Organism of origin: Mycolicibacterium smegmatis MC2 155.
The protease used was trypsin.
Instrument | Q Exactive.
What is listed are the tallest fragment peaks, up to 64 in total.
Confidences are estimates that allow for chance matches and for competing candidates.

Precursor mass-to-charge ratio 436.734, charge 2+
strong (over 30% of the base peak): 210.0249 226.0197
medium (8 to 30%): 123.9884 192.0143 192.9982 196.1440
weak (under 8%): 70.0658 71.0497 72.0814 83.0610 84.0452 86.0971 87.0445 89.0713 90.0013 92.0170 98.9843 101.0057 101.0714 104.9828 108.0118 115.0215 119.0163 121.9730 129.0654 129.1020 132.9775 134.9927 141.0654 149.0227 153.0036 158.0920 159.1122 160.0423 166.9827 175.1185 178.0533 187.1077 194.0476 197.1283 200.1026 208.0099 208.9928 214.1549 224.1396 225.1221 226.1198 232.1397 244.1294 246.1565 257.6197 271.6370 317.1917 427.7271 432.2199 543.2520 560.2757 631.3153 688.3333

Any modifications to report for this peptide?
No modification to report.

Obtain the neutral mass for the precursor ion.
Computed: 871.453 Da. Method: (m/z − 1.00728) × 2.

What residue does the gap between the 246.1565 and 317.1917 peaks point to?
Spacing 71.0352 -> alanine (A), residue mass 71.0371.

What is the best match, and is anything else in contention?
QLAQDAAR
Estimated confidence: very strong, 99%

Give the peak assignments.
y1 (175.12); y2 (246.16); y3 (317.19); y4 (432.22); y5 (560.28); y6 (631.32); y1-NH3 (158.09); y5-NH3 (543.25); y5-H2O^2+ (271.64); b2-H2O (224.14); b2-NH3 (225.12); a1 (101.07); a2 (214.15); parent-H2O^2+ (427.73); imm(Q-NH3) (84.05); imm(L/I) (86.10)

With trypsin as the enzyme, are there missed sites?
No, none.

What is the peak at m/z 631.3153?
m/z 631.3153 is labelled y6, which refers to the last 6 residues (AQDAAR), charge 1+.

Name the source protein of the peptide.
Pyruvate kinase (pyk, I7GAS3), residues 111 to 118.